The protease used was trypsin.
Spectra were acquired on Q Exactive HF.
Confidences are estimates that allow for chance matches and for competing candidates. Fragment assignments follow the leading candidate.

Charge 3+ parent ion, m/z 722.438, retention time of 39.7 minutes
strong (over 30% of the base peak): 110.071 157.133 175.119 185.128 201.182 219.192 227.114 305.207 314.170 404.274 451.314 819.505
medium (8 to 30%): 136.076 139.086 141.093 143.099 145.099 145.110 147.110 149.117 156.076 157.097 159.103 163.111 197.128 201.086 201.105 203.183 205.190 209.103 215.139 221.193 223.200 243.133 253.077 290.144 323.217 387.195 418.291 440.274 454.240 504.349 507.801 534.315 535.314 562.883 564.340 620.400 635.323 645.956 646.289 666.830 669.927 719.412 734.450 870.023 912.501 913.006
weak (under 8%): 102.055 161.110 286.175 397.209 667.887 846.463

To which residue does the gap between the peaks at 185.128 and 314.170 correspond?
Observed 129.042, residue mass 129.043, matched to glutamate (E).

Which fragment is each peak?
451.314 y1 +K[+304.2054]
562.883 y4++ +QIK[+304.2054]
620.400 y5++ +D
669.927 y6++ +V
734.450 y7++ +E
819.505 y9++ +GI
870.023 y10++ +T
185.128 b2 +LA
314.170 b3 +E
157.133 a2
286.175 a3
102.055 imm(E)

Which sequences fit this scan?
LAELTGIEVDQIK[+304.2054]K[+304.2054] - 99%

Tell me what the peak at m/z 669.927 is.
m/z 669.927 is y6++: the last 6 residues (VDQIKK), charge 2+.

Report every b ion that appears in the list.
b2 and b3.

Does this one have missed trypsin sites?
1 (after K13).